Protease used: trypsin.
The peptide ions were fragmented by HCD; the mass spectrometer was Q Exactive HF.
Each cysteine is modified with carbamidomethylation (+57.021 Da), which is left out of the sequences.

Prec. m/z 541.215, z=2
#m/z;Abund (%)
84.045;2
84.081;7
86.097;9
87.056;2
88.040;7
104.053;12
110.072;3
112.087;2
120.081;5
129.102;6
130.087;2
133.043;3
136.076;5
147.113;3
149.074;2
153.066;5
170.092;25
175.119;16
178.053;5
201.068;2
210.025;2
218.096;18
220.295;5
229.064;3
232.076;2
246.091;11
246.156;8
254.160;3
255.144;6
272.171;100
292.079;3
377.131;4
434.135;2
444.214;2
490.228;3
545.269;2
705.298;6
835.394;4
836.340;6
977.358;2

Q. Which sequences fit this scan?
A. NMMCASDPR
Posterior probability: 99%

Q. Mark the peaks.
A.
a1 87.056
D immonium 88.040
M immonium 104.053
R-NH3 immonium 112.087
C(cam) immonium 133.043
y1 175.119
a2 218.096
b2-NH3 229.064
internal CA 232.076
b2 246.091
y2-H2O 254.160
y2-NH3 255.144
y2 272.171
internal MC 292.079
b3 377.131
internal CASD 434.135
y5 545.269
y6 705.298
y7 836.340

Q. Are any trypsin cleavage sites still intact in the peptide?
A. None were missed.

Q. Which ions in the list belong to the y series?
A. y1, y2, y5, y6 and y7.

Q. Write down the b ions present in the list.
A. b2 and b3.

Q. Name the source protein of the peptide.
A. Tubulin beta chain (PF10_0084, Q7KQL5), residues 298 to 306.